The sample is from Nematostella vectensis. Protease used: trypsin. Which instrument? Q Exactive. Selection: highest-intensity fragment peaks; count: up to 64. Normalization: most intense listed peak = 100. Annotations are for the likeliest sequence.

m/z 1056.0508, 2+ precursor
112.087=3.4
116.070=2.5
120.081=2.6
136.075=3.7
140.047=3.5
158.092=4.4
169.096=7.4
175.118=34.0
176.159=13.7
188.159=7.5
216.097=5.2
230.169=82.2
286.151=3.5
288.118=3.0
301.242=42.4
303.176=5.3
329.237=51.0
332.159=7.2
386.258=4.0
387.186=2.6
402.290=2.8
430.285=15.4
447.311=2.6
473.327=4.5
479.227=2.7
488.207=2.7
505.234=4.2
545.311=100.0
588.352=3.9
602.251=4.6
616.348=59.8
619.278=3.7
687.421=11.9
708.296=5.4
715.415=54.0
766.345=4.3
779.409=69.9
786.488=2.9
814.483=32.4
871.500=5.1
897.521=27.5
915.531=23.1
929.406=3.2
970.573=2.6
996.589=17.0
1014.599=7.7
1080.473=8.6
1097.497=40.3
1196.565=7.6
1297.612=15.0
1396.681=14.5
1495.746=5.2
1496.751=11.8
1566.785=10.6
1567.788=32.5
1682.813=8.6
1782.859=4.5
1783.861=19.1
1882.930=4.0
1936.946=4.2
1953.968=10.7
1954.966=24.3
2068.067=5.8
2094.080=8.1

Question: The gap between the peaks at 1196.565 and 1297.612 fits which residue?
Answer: The difference is 101.047, which corresponds to threonine (T), residue mass 101.048.

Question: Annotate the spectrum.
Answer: y1 +R (175.118), y2 +Q (303.176), y4 +DS (505.234), y5 +N (619.278), y6 +F (766.345), y7 +Y (929.406), y9 +PA (1097.497), y10 +V (1196.565), y11 +T (1297.612), y12 +V (1396.681), y13 +V (1495.746), y14 +A (1566.785), y16 +TD (1782.859), b1 +[+229.1629]-V (329.237), b2 +T (430.285), b3 +D (545.311), b4 +A (616.348), b5 +V (715.415), b6 +V (814.483), b7 +T (915.531), b8 +V (1014.599), y1-NH3 (158.092), y2-NH3 (286.151), y4-NH3 (488.207), y5-NH3 (602.251), y9-NH3 (1080.473), b7-H2O (897.521), b8-H2O (996.589), a1 (301.242), a2 (402.290), a4 (588.352), a5 (687.421), a6 (786.488), internal PA (169.096), internal SQ (216.097), internal TDA (288.118), internal PAY (332.159), internal TDAV (387.186), internal PAYF (479.227), internal PAYFND (708.296), imm R-NH3 (112.087), imm F (120.081), imm Y (136.075), whole tag (230.169)

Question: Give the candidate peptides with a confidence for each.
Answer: {"[+229.1629]-VTDAVVTVPAYFNDSQR": 0.99}

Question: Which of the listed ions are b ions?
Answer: b1, b2, b3, b4, b5, b6, b7 and b8.

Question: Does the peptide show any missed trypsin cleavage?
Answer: None present.